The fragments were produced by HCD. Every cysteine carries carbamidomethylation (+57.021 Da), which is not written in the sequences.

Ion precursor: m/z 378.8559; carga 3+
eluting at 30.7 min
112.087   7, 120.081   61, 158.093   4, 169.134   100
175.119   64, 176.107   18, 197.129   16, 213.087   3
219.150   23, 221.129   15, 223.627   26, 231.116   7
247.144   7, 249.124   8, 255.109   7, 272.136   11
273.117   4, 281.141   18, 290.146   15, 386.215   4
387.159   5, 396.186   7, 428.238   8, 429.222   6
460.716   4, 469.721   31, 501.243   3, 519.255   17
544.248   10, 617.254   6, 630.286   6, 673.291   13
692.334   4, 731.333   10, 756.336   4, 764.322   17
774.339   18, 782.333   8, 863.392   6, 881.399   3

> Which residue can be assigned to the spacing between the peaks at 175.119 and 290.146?
A residue mass of 115.027, that of aspartate (D), matches the observed gap of 115.027.

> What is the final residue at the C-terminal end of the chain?
R, that is, arginine.

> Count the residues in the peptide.
Its length is 9 residues.

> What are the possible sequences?
#1 PVFTEDRDR: confident

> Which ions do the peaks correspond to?
  175.119 y1
  290.146 y2
  223.627 y3²⁺
  281.141 y4²⁺
  396.186 y6²⁺
  469.721 y7²⁺
  519.255 y8²⁺
  197.129 b2
  158.093 y1-NH3
  272.136 y2-H2O
  273.117 y2-NH3
  428.238 y3-H2O
  429.222 y3-NH3
  544.248 y4-NH3
  673.291 y5-NH3
  774.339 y6-NH3
  460.716 y7-H2O²⁺
  169.134 a2
  219.150 internal VF-CO
  221.129 internal FT-CO
  247.144 internal VF
  249.124 internal FT
  112.087 Imm-R-NH3
  120.081 Imm-F

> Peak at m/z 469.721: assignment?
The peak at m/z 469.721 comes from y7²⁺, that is, the last 7 residues (FTEDRDR), charge 2+.

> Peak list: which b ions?
b2.

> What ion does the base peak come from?
For m/z 169.134, the assignment is a2: the first 2 residues (PV), charge 1+, minus CO.

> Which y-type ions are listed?
y1, y2, y3, y4, y6, y7 and y8.